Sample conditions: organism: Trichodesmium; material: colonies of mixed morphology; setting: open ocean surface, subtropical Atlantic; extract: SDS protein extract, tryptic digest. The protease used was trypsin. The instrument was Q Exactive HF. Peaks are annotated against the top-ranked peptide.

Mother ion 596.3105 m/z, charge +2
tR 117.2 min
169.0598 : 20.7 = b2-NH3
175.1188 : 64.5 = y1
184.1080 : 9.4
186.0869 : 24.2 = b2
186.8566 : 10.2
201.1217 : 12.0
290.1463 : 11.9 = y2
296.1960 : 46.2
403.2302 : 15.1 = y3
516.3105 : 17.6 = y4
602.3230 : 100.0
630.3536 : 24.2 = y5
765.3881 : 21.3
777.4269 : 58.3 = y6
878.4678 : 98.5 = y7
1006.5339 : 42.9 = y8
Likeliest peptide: GQQTFNILDR, probability 99%
Formula: C51H82N16O17
Precursor error: +1.7 ppm
Intensity explained: 65%
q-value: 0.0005
Specificity: one end was not made by the enzyme
Order taken from the database: G1-Q2